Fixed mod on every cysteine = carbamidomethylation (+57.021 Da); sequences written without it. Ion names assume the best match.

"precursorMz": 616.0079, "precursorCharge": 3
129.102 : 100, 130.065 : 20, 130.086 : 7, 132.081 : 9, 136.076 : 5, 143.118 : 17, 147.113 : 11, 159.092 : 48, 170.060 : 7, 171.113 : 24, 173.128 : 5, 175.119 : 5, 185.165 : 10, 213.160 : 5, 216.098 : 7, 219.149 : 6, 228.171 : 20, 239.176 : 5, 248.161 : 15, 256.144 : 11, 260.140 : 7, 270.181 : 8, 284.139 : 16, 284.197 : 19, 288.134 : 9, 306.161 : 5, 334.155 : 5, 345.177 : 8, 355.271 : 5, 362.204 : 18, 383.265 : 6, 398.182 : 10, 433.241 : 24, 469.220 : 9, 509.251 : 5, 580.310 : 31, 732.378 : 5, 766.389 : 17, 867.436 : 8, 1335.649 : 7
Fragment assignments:
y1+: 147.113
y2+: 248.161
y3+: 362.204
y4+: 433.241
y5+: 580.310
y6+: 766.389
y7+: 867.436
y11+: 1335.649
y12++: 732.378
b2+: 171.113
b3+: 284.197
b4+: 383.265
y1-H2O+: 129.102
y1-NH3+: 130.086
y3-NH3+: 345.177
a2+: 143.118
a4+: 355.271
IV-CO internal: 185.165
IV internal: 213.160
NT internal: 216.098
VK internal: 228.171
PW-CO internal: 256.144
TW-CO internal: 260.140
GIV internal: 270.181
PW internal: 284.139
TW internal: 288.134
WF-CO internal: 306.161
WF internal: 334.155
PWN internal: 398.182
PWNA internal: 469.220
W immonium: 159.092
Peptide call: LGIVKPWNATWFANTK
Reliability: 99%
Formula: C89H132N22O21 | Theoretical neutral mass: 1844.9937 Da | Precursor error: +4.4 ppm | Backbone bonds with an ion: 11 of 15 | Measured neutral mass: 1845.002 Da | Order not fixed by the main ion series: L1-G2, P6-A9

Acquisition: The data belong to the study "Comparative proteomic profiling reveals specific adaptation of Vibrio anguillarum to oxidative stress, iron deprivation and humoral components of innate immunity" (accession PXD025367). The sample analysed here came from Vibrio anguillarum. Proteolysis was carried out with trypsin. MS2 spectra: HCD, acquired on Q Exactive.